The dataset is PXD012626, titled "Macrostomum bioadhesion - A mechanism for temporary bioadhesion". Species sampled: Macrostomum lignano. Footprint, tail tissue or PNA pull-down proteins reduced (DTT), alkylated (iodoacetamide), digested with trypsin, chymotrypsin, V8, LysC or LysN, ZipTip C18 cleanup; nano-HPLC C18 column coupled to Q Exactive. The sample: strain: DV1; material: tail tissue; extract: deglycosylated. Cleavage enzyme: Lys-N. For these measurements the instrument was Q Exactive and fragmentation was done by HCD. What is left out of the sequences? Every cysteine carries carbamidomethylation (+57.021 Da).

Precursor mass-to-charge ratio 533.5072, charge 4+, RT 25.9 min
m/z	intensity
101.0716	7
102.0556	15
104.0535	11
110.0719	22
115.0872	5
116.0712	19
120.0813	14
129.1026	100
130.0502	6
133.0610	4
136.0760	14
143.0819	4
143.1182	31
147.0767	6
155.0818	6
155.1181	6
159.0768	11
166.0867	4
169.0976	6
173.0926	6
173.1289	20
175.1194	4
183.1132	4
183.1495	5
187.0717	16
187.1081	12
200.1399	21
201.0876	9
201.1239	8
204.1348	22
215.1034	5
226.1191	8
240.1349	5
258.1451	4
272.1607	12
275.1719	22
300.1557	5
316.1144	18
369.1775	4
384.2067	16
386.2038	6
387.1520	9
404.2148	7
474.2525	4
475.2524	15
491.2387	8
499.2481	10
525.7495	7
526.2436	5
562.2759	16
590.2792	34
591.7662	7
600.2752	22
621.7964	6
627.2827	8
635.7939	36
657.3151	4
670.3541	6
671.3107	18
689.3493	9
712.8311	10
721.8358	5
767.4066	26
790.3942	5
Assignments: {"y2": 204.1348, "y3": 275.1719, "y4": 404.2148, "y5": 475.2524, "y6": 590.2792, "y7": 689.3493, "y8": 790.3942, "b8++": 491.2387, "b10++": 600.2752, "b11++": 635.7939, "b12++": 671.3107, "b13++": 721.8358, "y2-NH3": 187.1081, "y3-NH3": 258.1451, "y4-H2O": 386.2038, "b2-NH3": 226.1191, "b9-H2O++": 525.7495, "b9-NH3++": 526.2436, "b10-NH3++": 591.7662, "b11-NH3++": 627.2827, "b13-H2O++": 712.8311, "internal ATV": 272.1607, "internal DAE": 316.1144, "internal DAEA": 387.1520, "imm. Q": 101.0716, "imm. E": 102.0556, "imm. M": 104.0535, "imm. H": 110.0719}
Interpretation: KNHQRAMDSMAATVDAEAKG [99%]
Formula: C85H143N29O31S2 | Calculated monoisotopic mass: 2129.9946 Da | Precursor error: +2.4 ppm | Matched intensity: 45% | Backbone bonds with an ion: 10 of 19 | Observed mass: 2130.000 Da | Residues the ladder does not order: K1-D8, S9-M10, K19-G20